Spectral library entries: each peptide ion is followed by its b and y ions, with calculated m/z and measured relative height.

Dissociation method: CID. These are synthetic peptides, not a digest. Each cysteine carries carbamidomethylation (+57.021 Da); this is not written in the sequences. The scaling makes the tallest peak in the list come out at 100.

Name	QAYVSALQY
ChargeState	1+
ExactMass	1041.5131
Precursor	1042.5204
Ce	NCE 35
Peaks
(363.166 4) (b3)
(423.224 3) (y3)
(462.235 5) (b4)
(494.261 2) (y4)
(549.267 6) (b5)
(581.293 14) (y5)
(620.304 16) (b6)
(680.361 12) (y6)
(733.388 51) (b7)
(843.425 43) (y7)
(861.446 100) (b8)
(914.462 1) (y8)

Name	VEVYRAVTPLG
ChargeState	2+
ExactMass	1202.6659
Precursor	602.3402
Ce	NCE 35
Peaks
(189.123 2) (y2)
(229.118 5) (b2)
(286.176 48) (y3)
(328.187 2) (b3)
(387.224 55) (y4)
(459.756 1) (b8++)
(486.292 8) (y5)
(488.285 4) (y9++)
(491.250 1) (b4)
(508.282 8) (b9++)
(552.806 2) (y10++)
(557.329 3) (y6)
(564.824 41) (b10++)
(647.351 3) (b5)
(713.430 4) (y7)
(718.388 3) (b6)
(817.457 77) (b7)
(876.494 6) (y8)
(918.504 100) (b8)
(975.562 12) (y9)

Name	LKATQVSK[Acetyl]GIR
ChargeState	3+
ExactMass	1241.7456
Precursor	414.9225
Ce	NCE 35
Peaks
(173.116 4) (y3++)
(175.119 9) (y1)
(242.186 16) (b2)
(258.169 18) (y4++)
(271.668 17) (b5++)
(288.203 11) (y2)
(301.685 66) (y5++)
(313.223 4) (b3)
(321.203 50) (b6++)
(345.224 100) (y3)
(351.219 49) (y6++)
(364.719 30) (b7++)
(449.771 39) (b8++)
(465.772 7) (y8++)
(478.282 7) (b9++)
(501.291 22) (y9++)
(515.330 51) (y4)
(534.824 9) (b10++)
(542.330 41) (b5)
(565.338 13) (y10++)
(602.362 95) (y5)
(641.398 28) (b6)
(701.430 12) (y6)
(728.430 3) (b7)
(955.557 1) (b9)

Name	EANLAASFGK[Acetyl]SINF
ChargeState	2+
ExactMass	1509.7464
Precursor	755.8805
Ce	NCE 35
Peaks
(280.129 24) (y2)
(315.130 6) (b3)
(393.213 2) (y3)
(428.214 5) (b4)
(471.240 1) (y8++)
(480.245 22) (y4)
(499.251 15) (b5)
(516.261 1) (b10++)
(542.277 5) (y10++)
(570.288 49) (b6)
(598.819 2) (y11++)
(616.320 3) (b12++)
(650.351 6) (y5)
(657.320 16) (b7)
(673.341 12) (b13++)
(707.372 46) (y6)
(804.389 18) (b8)
(854.441 38) (y7)
(861.410 4) (b9)
(941.473 100) (y8)
(1012.510 32) (y9)
(1031.516 51) (b10)
(1083.547 17) (y10)
(1118.548 6) (b11)
(1196.631 5) (y11)
(1231.632 31) (b12)
(1345.675 2) (b13)

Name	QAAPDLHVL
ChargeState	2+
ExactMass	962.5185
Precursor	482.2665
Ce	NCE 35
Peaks
(200.103 4) (b2)
(231.170 2) (y2)
(271.140 5) (b3)
(347.200 100) (y6++)
(367.185 1) (b7++)
(368.229 6) (y3)
(382.719 13) (y7++)
(416.719 19) (b8++)
(596.340 8) (y5)
(693.393 24) (y6)
(764.430 6) (y7)

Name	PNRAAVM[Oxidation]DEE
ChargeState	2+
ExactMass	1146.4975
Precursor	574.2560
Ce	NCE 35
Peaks
(212.103 2) (b2)
(277.103 4) (y2)
(305.177 1) (b6++)
(368.204 10) (b3)
(378.695 7) (b7++)
(392.130 15) (y3)
(436.208 60) (b8++)
(439.241 9) (b4)
(468.708 18) (y8++)
(500.729 100) (b9++)
(510.278 29) (b5)
(539.165 35) (y4)
(609.347 55) (b6)
(638.234 11) (y5)
(709.271 3) (y6)
(756.382 37) (b7)
(780.308 5) (y7)
(871.409 45) (b8)
(936.409 8) (y8)
(1000.452 9) (b9)
(1050.452 3) (y9)

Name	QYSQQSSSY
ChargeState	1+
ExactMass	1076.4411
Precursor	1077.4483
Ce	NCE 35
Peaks
(379.161 18) (b3)
(507.220 33) (b4)
(571.236 52) (y5)
(635.278 55) (b5)
(699.294 30) (y6)
(722.310 48) (b6)
(786.326 82) (y7)
(809.342 58) (b7)
(896.374 100) (b8)
(949.390 6) (y8)

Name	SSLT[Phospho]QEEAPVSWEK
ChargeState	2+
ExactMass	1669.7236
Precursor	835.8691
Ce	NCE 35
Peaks
(276.155 3) (y2)
(288.155 2) (b3)
(462.235 14) (y3)
(469.169 2) (b4)
(473.237 2) (y8++)
(549.267 39) (y4)
(597.228 10) (b5)
(601.788 1) (y10++)
(648.335 5) (y5)
(692.295 2) (y11++)
(726.271 12) (b6)
(745.388 100) (y6)
(748.837 4) (y12++)
(792.353 11) (y13++)
(816.425 47) (y7)
(855.313 6) (b7)
(926.350 22) (b8)
(945.468 27) (y8)
(1023.403 2) (b9)
(1074.510 27) (y9)
(1122.471 16) (b10)
(1202.569 6) (y10)
(1209.504 3) (b11)
(1383.583 3) (y11)
(1395.583 5) (b12)
(1496.667 1) (y12)
(1524.625 2) (b13)

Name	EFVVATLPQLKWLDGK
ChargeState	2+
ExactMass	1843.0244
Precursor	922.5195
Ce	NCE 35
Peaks
(277.118 2) (b2)
(319.161 2) (y3)
(376.187 4) (b3)
(432.245 2) (y4)
(475.255 2) (b4)
(542.811 1) (y9++)
(546.292 3) (b5)
(599.353 1) (y10++)
(613.861 3) (b11++)
(618.325 9) (y5)
(647.340 4) (b6)
(649.877 2) (y11++)
(685.396 7) (y12++)
(734.930 17) (y13++)
(746.420 5) (y6)
(760.424 5) (b7)
(784.464 10) (y14++)
(857.998 6) (y15++)
(859.504 6) (y7)
(987.562 1) (y8)
(1084.615 100) (y9)
(1098.619 2) (b10)
(1197.699 16) (y10)
(1226.714 1) (b11)
(1298.747 24) (y11)
(1369.784 17) (y12)
(1412.794 5) (b12)
(1468.852 6) (y13)
(1525.878 4) (b13)
(1640.905 13) (b14)

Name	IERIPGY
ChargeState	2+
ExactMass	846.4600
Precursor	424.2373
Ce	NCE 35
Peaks
(182.081 17) (y1)
(239.103 6) (y2)
(243.134 26) (b2)
(256.663 5) (b4++)
(305.190 12) (b5++)
(333.700 9) (b6++)
(336.155 86) (y3)
(367.695 11) (y6++)
(399.235 9) (b3)
(449.239 3) (y4)
(512.319 100) (b4)
(605.341 48) (y5)
(609.372 2) (b5)
(666.393 30) (b6)
(734.383 25) (y6)

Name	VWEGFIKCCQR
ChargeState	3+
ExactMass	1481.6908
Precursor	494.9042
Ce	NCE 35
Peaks
(175.119 2) (y1)
(286.155 17) (b2)
(303.178 2) (y2)
(312.123 1) (y4++)
(376.171 2) (y5++)
(415.198 6) (b3)
(430.737 2) (b7++)
(432.713 1) (y6++)
(463.208 7) (y3)
(472.219 6) (b4)
(506.247 1) (y7++)
(534.758 28) (y8++)
(590.768 5) (b9++)
(599.279 100) (y9++)
(619.287 1) (b5)
(623.239 2) (y4)
(654.797 2) (b10++)
(692.318 27) (y10++)
(732.372 2) (b6)
(860.466 2) (b7)

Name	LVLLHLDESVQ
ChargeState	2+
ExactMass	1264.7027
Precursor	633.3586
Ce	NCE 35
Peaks
(213.160 3) (b2)
(246.145 7) (y2)
(326.244 2) (b3)
(333.177 8) (y3)
(439.328 2) (b4)
(462.219 4) (y4)
(470.740 1) (y8++)
(510.790 9) (b9++)
(527.282 8) (y9++)
(560.324 13) (b10++)
(576.387 7) (b5)
(577.246 6) (y5)
(689.471 8) (b6)
(690.330 6) (y6)
(804.498 12) (b7)
(827.389 5) (y7)
(933.540 29) (b8)
(940.473 4) (y8)
(1020.572 24) (b9)
(1053.557 14) (y9)
(1119.641 100) (b10)

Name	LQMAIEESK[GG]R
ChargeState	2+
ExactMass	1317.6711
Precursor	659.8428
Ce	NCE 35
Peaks
(242.150 31) (b2)
(373.190 15) (b3)
(381.691 2) (y5++)
(417.257 11) (y2)
(438.233 3) (y6++)
(444.228 19) (b4)
(473.751 2) (y7++)
(504.289 32) (y3)
(539.271 31) (y8++)
(557.312 18) (b5)
(572.787 4) (b9++)
(603.301 13) (y9++)
(633.331 41) (y4)
(686.354 9) (b6)
(762.374 100) (y5)
(815.397 8) (b7)
(875.458 55) (y6)
(902.429 2) (b8)
(946.495 52) (y7)
(1077.536 81) (y8)
(1144.567 7) (b9)

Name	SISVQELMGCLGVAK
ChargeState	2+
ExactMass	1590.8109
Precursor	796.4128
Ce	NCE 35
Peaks
(288.155 2) (b3)
(317.218 8) (y3)
(374.240 14) (y4)
(387.224 2) (b4)
(487.324 11) (y5)
(515.282 3) (b5)
(539.275 5) (y10++)
(603.305 5) (y11++)
(644.325 6) (b6)
(647.354 20) (y6)
(652.839 4) (y12++)
(696.355 15) (y13++)
(704.376 100) (y7)
(752.897 2) (y14++)
(757.409 9) (b7)
(835.416 55) (y8)
(888.450 9) (b8)
(945.471 3) (b9)
(948.501 32) (y9)
(1077.543 30) (y10)
(1105.502 5) (b10)
(1205.602 30) (y11)
(1218.586 6) (b11)
(1275.607 8) (b12)
(1304.670 3) (y12)
(1374.676 15) (b13)
(1391.702 8) (y13)
(1445.713 6) (b14)